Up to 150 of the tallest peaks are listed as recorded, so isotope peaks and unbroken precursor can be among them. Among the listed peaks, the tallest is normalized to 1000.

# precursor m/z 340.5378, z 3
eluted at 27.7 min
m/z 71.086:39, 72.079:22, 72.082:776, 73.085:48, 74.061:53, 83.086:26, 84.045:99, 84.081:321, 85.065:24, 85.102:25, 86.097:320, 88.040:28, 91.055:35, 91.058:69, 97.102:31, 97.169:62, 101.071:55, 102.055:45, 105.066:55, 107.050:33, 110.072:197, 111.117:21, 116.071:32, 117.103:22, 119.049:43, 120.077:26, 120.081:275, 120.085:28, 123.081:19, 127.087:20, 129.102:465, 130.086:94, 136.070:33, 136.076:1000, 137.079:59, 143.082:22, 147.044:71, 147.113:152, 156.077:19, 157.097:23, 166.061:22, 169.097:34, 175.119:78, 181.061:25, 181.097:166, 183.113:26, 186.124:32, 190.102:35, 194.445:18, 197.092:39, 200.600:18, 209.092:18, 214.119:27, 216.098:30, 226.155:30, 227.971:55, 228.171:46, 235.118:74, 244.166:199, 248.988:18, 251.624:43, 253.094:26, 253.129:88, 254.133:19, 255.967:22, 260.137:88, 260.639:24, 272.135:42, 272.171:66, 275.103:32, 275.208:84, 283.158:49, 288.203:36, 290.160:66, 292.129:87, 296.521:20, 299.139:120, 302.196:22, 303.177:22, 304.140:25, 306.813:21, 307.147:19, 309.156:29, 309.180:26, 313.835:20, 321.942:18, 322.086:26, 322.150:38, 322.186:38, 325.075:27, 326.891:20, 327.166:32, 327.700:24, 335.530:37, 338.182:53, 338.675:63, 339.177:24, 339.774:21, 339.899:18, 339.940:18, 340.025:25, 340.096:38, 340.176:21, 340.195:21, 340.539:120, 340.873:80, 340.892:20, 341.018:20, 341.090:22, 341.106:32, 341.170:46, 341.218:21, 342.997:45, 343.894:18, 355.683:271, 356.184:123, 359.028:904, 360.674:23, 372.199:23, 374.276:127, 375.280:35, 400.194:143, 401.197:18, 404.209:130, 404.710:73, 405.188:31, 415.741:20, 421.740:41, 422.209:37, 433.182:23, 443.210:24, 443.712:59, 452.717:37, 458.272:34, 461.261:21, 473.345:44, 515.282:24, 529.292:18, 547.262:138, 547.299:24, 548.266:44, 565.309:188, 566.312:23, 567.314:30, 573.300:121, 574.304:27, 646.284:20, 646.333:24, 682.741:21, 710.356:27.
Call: DRQFVVKK [confident]
Modifications: none
Formula: C46H78N14O12
Calculated mass: 1018.5924 Da
Error: -0.8 ppm
Precursor neutral mass: 1018.592 Da
Residues the ladder does not order: D1-R2
Peak annotations:
- y1, 147.113
- y1++, 74.061
- y2, 275.208
- y3, 374.276
- y4, 473.345
- b2, 272.135
- b3, 400.194
- b3++, 200.600
- b4, 547.262
- b5, 646.333
- y1-H2O, 129.102
- y1-NH3, 130.086
- y5-NH3++, 302.196
- a1, 88.040
- a3, 372.199
- precursor+++, 340.539
- imm V, 72.082
- imm Q-NH3, 84.045
- imm K-NH3, 84.081
- imm Q, 101.071
- imm F, 120.081
- imm V isotope, 73.085
- precursor+++ isotope, 340.873
- y3 isotope, 375.280
- b3 isotope, 401.197
- b4 isotope, 548.266

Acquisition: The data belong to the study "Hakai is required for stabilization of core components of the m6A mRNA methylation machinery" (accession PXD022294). Source species: Drosophila melanogaster. Sample conditions: strain: S2R+; material: cells; genotype: control knockdown (lacZ dsRNA). The peptides come from proteins digested with trypsin. Fragmentation: HCD; instrument: Q Exactive Plus.